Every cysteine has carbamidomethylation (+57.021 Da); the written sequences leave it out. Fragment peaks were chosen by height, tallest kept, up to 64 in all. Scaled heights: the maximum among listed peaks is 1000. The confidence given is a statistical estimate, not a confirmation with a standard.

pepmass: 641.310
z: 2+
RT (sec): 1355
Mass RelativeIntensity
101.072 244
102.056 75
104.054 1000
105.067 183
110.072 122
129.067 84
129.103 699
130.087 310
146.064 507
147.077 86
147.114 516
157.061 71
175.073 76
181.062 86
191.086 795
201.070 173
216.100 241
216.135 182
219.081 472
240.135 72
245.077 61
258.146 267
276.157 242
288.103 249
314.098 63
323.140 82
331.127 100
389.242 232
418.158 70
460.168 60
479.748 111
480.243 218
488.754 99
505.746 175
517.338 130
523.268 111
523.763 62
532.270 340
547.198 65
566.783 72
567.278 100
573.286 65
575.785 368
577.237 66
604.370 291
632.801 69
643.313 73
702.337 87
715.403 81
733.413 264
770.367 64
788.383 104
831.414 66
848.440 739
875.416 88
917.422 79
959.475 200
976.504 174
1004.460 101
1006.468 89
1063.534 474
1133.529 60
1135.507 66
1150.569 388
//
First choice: MSSQDESKLEK
Estimated confidence: 90%
Mods: none
Molecular formula: C51H88N14O22S
Theoretical neutral mass: 1280.5918 Da
Matched intensity: 82%
Cleavages seen: 10 of 10
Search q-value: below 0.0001
From protein: Pleiotropic ABC efflux transporter of multiple drugs CDR1 (CDR1, Q5ANA3)
Taxon: Candida albicans
Neutral mass: 1280.605 Da
Peaks accounted for: 147.114 y1, 276.157 y2, 389.242 y3, 517.338 y4, 604.370 y5, 733.413 y6, 848.440 y7, 976.504 y8, 488.754 y8^2, 1063.534 y9, 532.270 y9^2, 1150.569 y10, 575.785 y10^2, 219.081 b2, 1135.507 b10, 129.103 y1-H2O, 130.087 y1-NH3, 258.146 y2-H2O, 715.403 y6-H2O, 831.414 y7-NH3, 959.475 y8-NH3, 479.748 y8-H2O^2, 480.243 y8-NH3^2, 523.268 y9-H2O^2, 1133.529 y10-NH3, 566.783 y10-H2O^2, 567.278 y10-NH3^2, 201.070 b2-H2O, 288.103 b3-H2O, 191.086 a2, 147.077 int. SS-CO, 157.061 int. SS-H2O, 175.073 int. SS, 216.100 int. SQ, 216.135 int. SK, 245.077 int. DE, 331.127 int. SQD, 418.158 int. SSQD, 460.168 int. SQDE, 101.072 Imm-Q, 102.056 Imm-E, 104.054 Imm-M

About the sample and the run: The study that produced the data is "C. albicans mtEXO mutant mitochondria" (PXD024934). Sample species: Candida albicans. Recorded for this sample: material: isolated mitochondria; extract: FASP trypsin digest. Digestion enzyme: trypsin. Instrument: LTQ Orbitrap Elite (fragmentation by HCD).